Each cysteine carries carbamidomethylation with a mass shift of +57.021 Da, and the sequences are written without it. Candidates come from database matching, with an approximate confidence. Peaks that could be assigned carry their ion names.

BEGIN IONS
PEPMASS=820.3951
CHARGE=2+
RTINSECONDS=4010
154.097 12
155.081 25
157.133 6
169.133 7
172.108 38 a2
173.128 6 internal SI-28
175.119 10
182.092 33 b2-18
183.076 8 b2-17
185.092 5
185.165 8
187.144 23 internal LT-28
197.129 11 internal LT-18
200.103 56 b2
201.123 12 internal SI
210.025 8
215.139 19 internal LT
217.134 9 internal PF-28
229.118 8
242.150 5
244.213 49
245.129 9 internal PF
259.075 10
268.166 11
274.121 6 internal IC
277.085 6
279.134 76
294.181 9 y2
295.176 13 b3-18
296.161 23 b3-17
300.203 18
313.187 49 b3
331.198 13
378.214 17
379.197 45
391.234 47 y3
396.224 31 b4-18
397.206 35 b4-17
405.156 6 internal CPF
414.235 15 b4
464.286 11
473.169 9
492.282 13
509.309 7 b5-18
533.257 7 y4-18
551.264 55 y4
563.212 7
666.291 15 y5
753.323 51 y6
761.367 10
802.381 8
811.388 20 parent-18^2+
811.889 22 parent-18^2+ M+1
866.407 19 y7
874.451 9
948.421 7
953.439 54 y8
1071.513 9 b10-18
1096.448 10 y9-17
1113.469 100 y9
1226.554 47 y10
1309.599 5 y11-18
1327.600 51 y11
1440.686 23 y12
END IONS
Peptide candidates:
1. QALTICSISDCPFK [firm]
PTMs: only the fixed ones
Calculated mass: 1638.7746 Da
Matched intensity: 70%
Protein match: Purine nucleoside phosphorylase, putative (EHI_130930, C4LXG1)
Residues: 198-211
Neutral mass: 1638.776 Da
Stretches of unproven order: Q1-A2, F13-K14

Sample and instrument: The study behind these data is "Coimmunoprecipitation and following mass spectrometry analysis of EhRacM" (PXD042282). The analysed material came from Entamoeba histolytica HM-1:IMSS. Recorded for this sample: strain: HM-1:IMSS; material: trophozoites; genotype: empty vector (pEhEx-HA mock); treatment: DSP crosslinking; medium: BIS medium; extract: anti-HA co-immunoprecipitation eluate. Digestion: trypsin. Instrument | Orbitrap Fusion Lumos.